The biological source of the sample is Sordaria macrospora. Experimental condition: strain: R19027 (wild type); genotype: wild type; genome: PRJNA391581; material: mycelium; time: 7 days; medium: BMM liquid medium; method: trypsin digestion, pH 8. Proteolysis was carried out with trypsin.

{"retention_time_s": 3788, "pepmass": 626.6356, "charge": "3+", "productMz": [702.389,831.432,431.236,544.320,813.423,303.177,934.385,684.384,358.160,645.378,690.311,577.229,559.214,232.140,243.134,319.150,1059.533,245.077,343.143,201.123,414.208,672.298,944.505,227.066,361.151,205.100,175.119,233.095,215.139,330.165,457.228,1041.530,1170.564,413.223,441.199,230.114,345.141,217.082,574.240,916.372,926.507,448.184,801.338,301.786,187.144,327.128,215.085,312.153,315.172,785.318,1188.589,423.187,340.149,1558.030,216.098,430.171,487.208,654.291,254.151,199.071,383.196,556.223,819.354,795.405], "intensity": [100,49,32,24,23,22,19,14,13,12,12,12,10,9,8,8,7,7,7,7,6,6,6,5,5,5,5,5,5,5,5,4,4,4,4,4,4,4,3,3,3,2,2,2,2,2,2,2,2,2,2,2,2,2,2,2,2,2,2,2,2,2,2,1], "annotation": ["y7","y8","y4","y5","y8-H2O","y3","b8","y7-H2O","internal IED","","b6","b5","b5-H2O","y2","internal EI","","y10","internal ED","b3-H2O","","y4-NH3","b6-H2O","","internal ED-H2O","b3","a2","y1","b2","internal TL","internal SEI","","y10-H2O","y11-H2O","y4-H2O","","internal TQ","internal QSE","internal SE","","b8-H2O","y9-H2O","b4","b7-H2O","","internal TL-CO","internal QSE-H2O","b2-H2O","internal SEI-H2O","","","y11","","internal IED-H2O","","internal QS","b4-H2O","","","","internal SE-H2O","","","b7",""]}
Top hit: MTQSEIEDLEGTLQAGR
ID confidence: 0.99
Not ruled out: none
Modifications: none | Calculated monoisotopic mass: 1876.8837 Da | Matched intensity: 88% | Bonds covered: 14 of 16 | Taxon: Sordaria macrospora | Observed mass: 1876.885 Da